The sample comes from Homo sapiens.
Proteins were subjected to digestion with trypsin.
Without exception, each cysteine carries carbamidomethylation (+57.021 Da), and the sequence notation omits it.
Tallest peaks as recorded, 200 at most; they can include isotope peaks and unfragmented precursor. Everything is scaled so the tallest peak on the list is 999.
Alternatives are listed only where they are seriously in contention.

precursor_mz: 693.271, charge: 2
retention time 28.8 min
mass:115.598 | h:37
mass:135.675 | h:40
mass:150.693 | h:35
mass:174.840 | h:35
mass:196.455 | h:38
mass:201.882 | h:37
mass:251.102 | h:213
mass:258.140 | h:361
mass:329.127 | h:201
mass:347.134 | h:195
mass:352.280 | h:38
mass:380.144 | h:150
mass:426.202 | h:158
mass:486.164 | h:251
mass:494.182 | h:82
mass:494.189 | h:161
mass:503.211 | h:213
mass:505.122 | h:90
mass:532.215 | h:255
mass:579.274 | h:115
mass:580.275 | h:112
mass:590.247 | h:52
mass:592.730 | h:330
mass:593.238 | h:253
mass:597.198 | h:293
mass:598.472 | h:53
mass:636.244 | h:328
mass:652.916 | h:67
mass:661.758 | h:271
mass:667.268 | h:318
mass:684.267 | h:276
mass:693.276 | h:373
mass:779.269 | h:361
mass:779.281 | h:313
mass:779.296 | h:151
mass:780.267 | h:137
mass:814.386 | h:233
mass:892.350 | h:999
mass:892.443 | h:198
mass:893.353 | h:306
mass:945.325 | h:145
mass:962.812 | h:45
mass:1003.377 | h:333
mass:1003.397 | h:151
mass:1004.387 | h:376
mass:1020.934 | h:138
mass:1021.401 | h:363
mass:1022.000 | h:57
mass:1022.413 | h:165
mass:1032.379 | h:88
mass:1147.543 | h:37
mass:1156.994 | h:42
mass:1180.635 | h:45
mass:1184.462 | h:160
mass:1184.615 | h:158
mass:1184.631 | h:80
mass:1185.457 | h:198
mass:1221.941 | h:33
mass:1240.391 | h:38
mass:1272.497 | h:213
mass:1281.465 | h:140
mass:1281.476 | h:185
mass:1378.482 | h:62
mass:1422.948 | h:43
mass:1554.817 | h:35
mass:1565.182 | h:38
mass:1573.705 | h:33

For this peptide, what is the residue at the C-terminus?
Lysine (K).

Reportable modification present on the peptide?
Yes, as follows: phosphorylation on Y7.

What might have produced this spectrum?
NSYEIEY[+79.9663]MEK (very high)

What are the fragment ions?
251.102 (internal-SY) | 258.140 (y_2-H2O) | 347.134 (b_3-H2O) | 380.144 (internal-SYE) | 486.164 (internal-IEY[+79.9663]) | 494.189 (b_4) | 590.247 (b_5-NH3) | 592.730 (y_8(2+)) | 593.238 (y_8(2+) 13C) | 636.244 (y_9(2+)) | 684.267 (precursor-H2O(2+)) | 779.269 (y_5) | 780.267 (y_5 13C) | 892.350 (y_6) | 893.353 (y_6 13C) | 1003.377 (y_7-H2O) | 1004.387 (y_7-NH3) | 1021.401 (y_7) | 1022.413 (y_7 13C) | 1184.462 (y_8) | 1185.457 (y_8 13C)

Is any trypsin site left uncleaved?
None were missed.

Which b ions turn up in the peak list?
b4.